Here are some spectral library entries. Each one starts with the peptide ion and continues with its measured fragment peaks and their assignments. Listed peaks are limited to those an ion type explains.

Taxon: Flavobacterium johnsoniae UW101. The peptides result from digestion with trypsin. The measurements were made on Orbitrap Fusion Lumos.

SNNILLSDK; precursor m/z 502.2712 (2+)
m=129.10 h=1.000 y1-H2O;
m=130.09 h=0.350 y1-NH3;
m=147.11 h=0.480 y1;
m=185.05 h=0.112 b2-NH3;
m=202.08 h=0.423 b2;
m=262.14 h=0.126 y2;
m=299.10 h=0.099 b3-NH3;
m=316.12 h=0.177 b3;
m=349.17 h=0.400 y3;
m=462.25 h=0.310 y4;
m=575.34 h=0.540 y5;
m=688.42 h=0.144 y6;
m=802.46 h=0.215 y7
Confidence: almost certain, 99%

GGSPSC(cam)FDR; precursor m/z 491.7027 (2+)
m=115.05 h=0.028 b2;
m=157.10 h=0.149 internal SP-CO;
m=158.09 h=0.034 y1-NH3;
m=167.08 h=0.062 internal SP-H2O;
m=174.09 h=0.052 a3;
m=175.12 h=0.417 y1;
m=184.07 h=0.032 b3-H2O;
m=185.09 h=0.204 internal SP;
m=202.08 h=0.120 b3;
m=290.14 h=0.061 y2;
m=382.16 h=0.038 y6-H2O^2;
m=391.17 h=0.698 y6^2;
m=425.68 h=0.334 y7-H2O^2;
m=434.68 h=0.043 y7^2;
m=437.21 h=0.195 y3;
m=454.19 h=0.027 y8-H2O^2;
m=597.24 h=0.478 y4;
m=607.22 h=0.043 internal PSC(cam)FD;
m=666.26 h=0.103 y5-H2O;
m=684.27 h=1.000 y5;
m=763.31 h=0.048 y6-H2O;
m=764.30 h=0.029 y6-NH3;
m=781.32 h=0.657 y6;
m=868.35 h=0.039 y7
Confidence: almost certain, 99%

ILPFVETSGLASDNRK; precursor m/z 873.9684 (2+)
m=199.18 h=0.308 a2;
m=217.13 h=0.820 internal PF-CO;
m=219.15 h=0.108 internal FV-CO;
m=227.17 h=0.171 b2;
m=229.12 h=0.068 internal VE;
m=245.13 h=1.000 internal PF;
m=247.14 h=0.032 internal FV;
m=324.23 h=0.058 b3;
m=330.17 h=0.040 internal VET;
m=344.20 h=0.470 internal PFV;
m=376.18 h=0.032 internal FVE;
m=417.25 h=0.542 y3;
m=457.28 h=0.044 internal LPFV;
m=473.24 h=0.273 internal PFVE;
m=524.77 h=0.048 y10^2;
m=532.28 h=0.062 y4;
m=574.29 h=0.071 internal PFVET;
m=619.31 h=0.151 y5;
m=638.83 h=0.080 y12^2;
m=673.32 h=0.061 y6-NH3;
m=690.35 h=0.273 y6;
m=712.36 h=0.033 y13^2;
m=751.88 h=0.056 y14-H2O^2;
m=752.38 h=0.059 y14-NH3^2;
m=760.89 h=0.397 y14^2;
m=803.43 h=0.110 y7;
m=817.42 h=0.051 y15^2;
m=860.45 h=0.486 y8;
m=929.48 h=0.052 y9-H2O;
m=947.49 h=0.544 y9;
m=1030.51 h=0.056 y10-H2O;
m=1031.50 h=0.096 y10-NH3;
m=1048.53 h=0.843 y10;
m=1159.57 h=0.204 y11-H2O;
m=1177.57 h=0.972 y11;
m=1258.64 h=0.040 y12-H2O;
m=1259.62 h=0.048 y12-NH3;
m=1276.64 h=0.638 y12;
m=1423.71 h=0.231 y13;
m=1520.76 h=0.395 y14
Confidence: almost certain, 99%